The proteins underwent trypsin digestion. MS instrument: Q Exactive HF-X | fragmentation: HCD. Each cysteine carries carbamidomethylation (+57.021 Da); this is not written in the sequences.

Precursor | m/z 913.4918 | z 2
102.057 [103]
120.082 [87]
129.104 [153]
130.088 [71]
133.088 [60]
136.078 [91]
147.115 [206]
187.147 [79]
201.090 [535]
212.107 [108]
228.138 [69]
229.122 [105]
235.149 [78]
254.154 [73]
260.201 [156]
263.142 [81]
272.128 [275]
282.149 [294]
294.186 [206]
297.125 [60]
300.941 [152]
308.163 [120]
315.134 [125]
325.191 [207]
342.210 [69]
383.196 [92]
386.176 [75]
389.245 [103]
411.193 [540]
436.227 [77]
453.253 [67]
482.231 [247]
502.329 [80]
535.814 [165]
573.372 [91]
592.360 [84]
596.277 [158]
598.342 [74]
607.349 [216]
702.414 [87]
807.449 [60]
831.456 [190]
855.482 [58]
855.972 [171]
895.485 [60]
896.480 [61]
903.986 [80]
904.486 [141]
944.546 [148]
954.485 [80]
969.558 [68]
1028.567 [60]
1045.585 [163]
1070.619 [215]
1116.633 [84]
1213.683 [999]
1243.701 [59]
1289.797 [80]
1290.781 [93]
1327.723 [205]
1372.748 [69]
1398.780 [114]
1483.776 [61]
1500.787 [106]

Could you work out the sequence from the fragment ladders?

The precursor sits at m/z 913.4918 with charge 2+, so the neutral mass is 1824.969 Da.

y ladder (C-terminus first), start = water + proton (19.018):
y1 147.115: +128.097 = K
y2 260.201: +113.086 = L/I
y3 389.245: +129.044 = E
y4 502.329: +113.084 = L/I
y5 573.372: +71.043 = A
y6 702.414: +129.042 = E
y7 831.456: +129.042 = E
y8 944.546: +113.090 = L/I
y9 1045.585: +101.039 = T
y10 1116.633: +71.048 = A
y11 1213.683: +97.050 = P
y12 1327.723: +114.040 = N
MH+ - last y ion: 498.25 = residues not identified by this step

Partial sequence: [gap 498.25]NPATLEEALELK. I and L are not distinguished.

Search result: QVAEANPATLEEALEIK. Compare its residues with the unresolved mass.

Gap 498.25 -> QVAEA (498.244)
Whole peptide: calculated 1824.947 Da, measured 1824.969.

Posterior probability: 99%
Annotated peaks: E immonium (102.057) | y1-H2O (129.104) | y1-NH3 (130.088) | y1 (147.115) | AE internal (201.090) | NP internal (212.107) | b2 (228.138) | y2 (260.201) | AEA internal (272.128) | b3-NH3 (282.149) | EAN-H2O internal (297.125) | EAN internal (315.134) | AEAN internal (386.176) | y3 (389.245) | b4-NH3 (411.193) | b5-NH3 (482.231) | y4 (502.329) | y5 (573.372) | b6-NH3 (596.277) | y11-H2O^2 (598.342) | y11^2 (607.349) | y6 (702.414) | y7 (831.456) | parent-H2O^2 (904.486) | y8 (944.546) | y9-NH3 (1028.567) | y9 (1045.585) | y10 (1116.633) | y11 (1213.683) | y12 (1327.723) | y13 (1398.780)